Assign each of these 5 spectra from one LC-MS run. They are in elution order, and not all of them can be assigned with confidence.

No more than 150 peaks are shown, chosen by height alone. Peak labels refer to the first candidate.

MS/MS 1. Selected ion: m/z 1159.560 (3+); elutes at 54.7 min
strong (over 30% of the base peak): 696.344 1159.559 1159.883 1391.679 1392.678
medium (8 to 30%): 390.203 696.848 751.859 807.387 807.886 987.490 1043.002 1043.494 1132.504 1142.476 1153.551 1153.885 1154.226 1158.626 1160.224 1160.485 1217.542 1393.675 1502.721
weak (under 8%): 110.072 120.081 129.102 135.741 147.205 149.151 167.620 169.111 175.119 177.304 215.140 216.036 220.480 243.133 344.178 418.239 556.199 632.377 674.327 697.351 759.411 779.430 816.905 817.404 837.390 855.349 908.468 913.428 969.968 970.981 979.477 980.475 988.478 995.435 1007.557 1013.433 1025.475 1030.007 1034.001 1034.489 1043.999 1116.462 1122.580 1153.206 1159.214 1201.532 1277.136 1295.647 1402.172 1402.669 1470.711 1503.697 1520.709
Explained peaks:
y1 +R	175.119
y3 +KD	418.239
y5 +TI	632.377
y6 +F	779.430
y7 +E	908.468
y8 +V	1007.557
y9 +D	1122.580
y12 +PGD	1391.679
y12^2	696.344
y14^2 +LQ	816.905
b2 +EI	243.133
b3 +F	390.203
b5 +FH	674.327
b6 +Y	837.390
b13^2	807.387
b17^2	1043.002
y13-NH3	1502.721
y13-NH3^2	751.859
b15-H2O^2	913.428
b16-H2O^2	969.968
b17-H2O^2	1034.001
b17-NH3^2	1034.489
b26-H2O^2	1520.709
a2	215.140
precursor-H2O^3	1153.206
precursor-NH3^3	1153.551
immonium H	110.072
immonium F	120.081
y12^2 isotope	696.848
y12^2 2nd isotope	697.351
b13^2 isotope	807.886
y14^2 isotope	817.404
precursor-NH3^3 isotope	1153.885
precursor-NH3^3 2nd isotope	1154.226
y12 isotope	1392.678
y12 2nd isotope	1393.675
Suggested sequence: EIFFHYSEFKGDLETLQPGDDVEFTIKDR via the M+1 peak
Match probability: 55%
Other candidates: EIFFHYSEFKGDLETLQ(deam)PGDDVEFTIKDR - 35%
Either deamidation, or the instrument picked a heavier isotope.
Neutral mass: 3475.658 Da (M+1 peak)

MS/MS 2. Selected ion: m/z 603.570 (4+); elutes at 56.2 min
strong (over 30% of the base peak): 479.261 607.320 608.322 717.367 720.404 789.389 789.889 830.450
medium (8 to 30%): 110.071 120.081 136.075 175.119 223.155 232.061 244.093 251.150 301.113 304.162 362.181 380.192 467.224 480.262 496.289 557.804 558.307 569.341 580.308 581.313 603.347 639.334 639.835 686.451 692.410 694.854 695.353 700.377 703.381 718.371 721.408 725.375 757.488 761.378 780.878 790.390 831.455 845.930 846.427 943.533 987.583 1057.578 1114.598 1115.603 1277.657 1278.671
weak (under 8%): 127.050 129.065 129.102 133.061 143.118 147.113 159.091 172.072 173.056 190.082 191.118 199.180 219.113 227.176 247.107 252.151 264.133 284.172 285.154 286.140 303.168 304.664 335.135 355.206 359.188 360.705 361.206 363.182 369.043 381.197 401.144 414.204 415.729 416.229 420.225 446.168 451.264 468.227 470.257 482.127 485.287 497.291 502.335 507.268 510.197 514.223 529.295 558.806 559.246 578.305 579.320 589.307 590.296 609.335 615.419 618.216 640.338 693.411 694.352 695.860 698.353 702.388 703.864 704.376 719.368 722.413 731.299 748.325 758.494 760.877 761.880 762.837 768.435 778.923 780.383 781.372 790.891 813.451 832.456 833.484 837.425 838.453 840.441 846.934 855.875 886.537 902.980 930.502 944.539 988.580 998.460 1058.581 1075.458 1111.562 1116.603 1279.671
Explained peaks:
y1 +R	175.119
y2 +E	304.162
y3 +Y	467.224
y4 +L	580.308
y5 +H	717.367
y5^2	359.188
y6 +L	830.450
y6^2	415.729
y7 +I	943.533
y8 +N	1057.578
y8^2	529.295
y9 +G	1114.598
y9^2	557.804
y10 +Y	1277.657
y10^2	639.334
y12^2 +DQ	760.877
y13^2 +G	789.389
y14^2 +L	845.930
b2 +HI	251.150
b3 +E	380.192
b4 +V	479.261
b5 +Q	607.320
b6 +I	720.404
b6^2	360.705
b7 +L	833.484
y11-H2O^2	694.352
y11-NH3^2	694.854
y13-H2O^2	780.383
y13-NH3^2	780.878
b3-H2O	362.181
b5-H2O	589.307
b5-NH3	590.296
b6-H2O	702.388
b6-NH3	703.381
a2	223.155
a4	451.264
a5	579.320
a6	692.410
internal-GN	172.072
internal-GD	173.056
internal-IL-CO	199.180
internal-IL	227.176
internal-DQ	244.093
internal-GNI	285.154
internal-LGD	286.140
internal-GDQ	301.113
internal-YGN	335.135
internal-IEVQ	470.257
immonium H	110.071
immonium Y	136.075
b2 isotope	252.151
b6^2 isotope	361.206
b3-H2O isotope	363.182
b3 isotope	381.197
y6^2 isotope	416.229
y3 isotope	468.227
b4 isotope	480.262
y9^2 isotope	558.307
y9^2 2nd isotope	558.806
y4 isotope	581.313
b5 isotope	608.322
y10^2 isotope	639.835
y10^2 2nd isotope	640.338
a6 isotope	693.411
y11-NH3^2 isotope	695.353
y11-NH3^2 2nd isotope	695.860
y5 isotope	718.371
b6 isotope	721.408
b6 2nd isotope	722.413
y12^2 isotope	761.378
y12^2 2nd isotope	761.880
y13^2 isotope	789.889
y13^2 2nd isotope	790.390
y13^2 3rd isotope	790.891
y6 isotope	831.455
y6 2nd isotope	832.456
y14^2 isotope	846.427
y14^2 2nd isotope	846.934
y7 isotope	944.539
y8 isotope	1058.581
y9 isotope	1115.603
y9 2nd isotope	1116.603
y10 isotope	1278.671
y10 2nd isotope	1279.671
Suggested sequence: HIEVQILGDQYGNILHLYER via the M+1 peak
Match probability: 90%
Intensity explained: 77%; Neutral mass: 2410.251 Da (M+1 peak)

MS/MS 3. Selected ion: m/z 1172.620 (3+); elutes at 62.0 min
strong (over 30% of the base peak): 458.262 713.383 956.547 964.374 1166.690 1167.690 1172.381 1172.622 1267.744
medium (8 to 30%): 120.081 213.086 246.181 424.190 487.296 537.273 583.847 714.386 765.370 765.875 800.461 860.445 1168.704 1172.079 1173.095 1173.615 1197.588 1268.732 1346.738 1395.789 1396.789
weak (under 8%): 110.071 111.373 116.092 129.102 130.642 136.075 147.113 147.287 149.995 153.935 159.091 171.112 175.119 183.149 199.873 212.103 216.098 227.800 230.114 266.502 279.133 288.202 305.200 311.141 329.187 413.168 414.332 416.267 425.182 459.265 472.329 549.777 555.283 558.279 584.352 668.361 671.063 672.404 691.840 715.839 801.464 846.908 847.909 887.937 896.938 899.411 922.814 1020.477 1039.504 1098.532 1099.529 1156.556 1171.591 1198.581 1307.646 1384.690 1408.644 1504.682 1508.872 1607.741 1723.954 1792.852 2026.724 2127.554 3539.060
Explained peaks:
y1 +R	175.119
y2 +L	288.202
y4 +AL	472.329
y6 +AE	672.404
y7 +Q	800.461
y9 +GV	956.547
y11 +PI	1166.690
y11^2	583.847
y12 +T	1267.744
y13 +Q	1395.789
y14 +L	1508.872
y16 +SQ	1723.954
b2 +VA	171.112
b11	1098.532
b12 +V	1197.588
b14^2 +AN	691.840
b15^2 +F	765.370
b16^2 +Y	846.908
b17-NH3^2	887.937
internal-QT-H2O	212.103
internal-SQ	216.098
internal-QT	230.114
internal-FY	311.141
internal-NFY	425.182
immonium H	110.071
immonium F	120.081
immonium Y	136.075
y11^2 isotope	584.352
b15^2 isotope	765.875
y7 isotope	801.464
b11 isotope	1099.529
y11 isotope	1167.690
y13 isotope	1396.789
Suggested sequence: VAAHFGATDLDVANFYVSQLQTPIGVQAEALLR via the M+1 peak
Match probability: 90%
Intensity explained: 41%; Neutral mass: 3514.838 Da (M+1 peak)

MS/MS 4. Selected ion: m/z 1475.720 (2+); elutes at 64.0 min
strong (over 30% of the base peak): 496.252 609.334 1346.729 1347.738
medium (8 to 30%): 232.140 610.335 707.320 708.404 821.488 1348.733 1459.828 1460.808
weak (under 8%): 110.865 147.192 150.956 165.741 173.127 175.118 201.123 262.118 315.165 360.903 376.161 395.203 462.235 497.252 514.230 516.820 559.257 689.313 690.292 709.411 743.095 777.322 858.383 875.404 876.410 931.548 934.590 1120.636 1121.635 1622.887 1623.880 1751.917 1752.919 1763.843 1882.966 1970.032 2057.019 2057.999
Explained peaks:
y1 +R	175.118
y2 +G	232.140
y3 +Y	395.203
y4 +T	496.252
y5 +I	609.334
y6 +V	708.404
y7 +L	821.488
y10 +GEI	1120.636
y12 +PE	1346.729
y13 +I	1459.828
y14 +Y	1622.887
y15 +E	1751.917
y16 +M	1882.966
y18 +SS	2057.019
b2 +SL	201.123
b3 +N	315.165
b4 +F	462.235
b6 +NM	707.320
b5-NH3	559.257
b6-H2O	689.313
b6-NH3	690.292
b7-NH3	777.322
b8-H2O	875.404
a2	173.127
internal-NF	262.118
internal-NFN	376.161
y4 isotope	497.252
y5 isotope	610.335
y6 isotope	709.411
b8-H2O isotope	876.410
y10 isotope	1121.635
y12 isotope	1347.738
y12 2nd isotope	1348.733
y14 isotope	1623.880
y15 isotope	1752.919
Suggested sequence: SLNFNMSVSSMEYIPEGEILVITYGR via the M+1 peak
Match probability: 90%
Intensity explained: 90%; Neutral mass: 2949.425 Da (M+1 peak)

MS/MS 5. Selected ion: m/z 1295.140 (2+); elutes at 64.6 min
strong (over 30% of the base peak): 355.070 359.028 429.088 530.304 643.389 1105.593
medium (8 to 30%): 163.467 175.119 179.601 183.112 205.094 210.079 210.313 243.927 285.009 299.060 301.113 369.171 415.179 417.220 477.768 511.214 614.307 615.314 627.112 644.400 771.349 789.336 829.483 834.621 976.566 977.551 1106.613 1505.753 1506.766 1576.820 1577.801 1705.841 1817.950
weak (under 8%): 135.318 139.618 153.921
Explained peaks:
y1 +R	175.119
y3 +NQ	417.220
y4 +L	530.304
y5 +I	643.389
y7 +SV	829.483
y8 +F	976.566
y9 +E	1105.593
y13	1505.753
y14 +A	1576.820
y15 +Q(deam)	1705.841
b7	771.349
b5-H2O	511.214
internal-QDG	301.113
internal-DGIE	415.179
y13 isotope	1506.766
Suggested sequence: EVQDGIELQ(deam)AGDEVEFSVILNQR
Match probability: 55%
Other candidates: EVQDGIELQAGDEVEFSVILNQR via the M+1 peak - 40%
Either deamidation, or the instrument picked a heavier isotope.
Neutral mass: 2588.265 Da

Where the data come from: The specimen is from Homo sapiens. For digestion, trypsin was used. MS2 fragmentation method: HCD.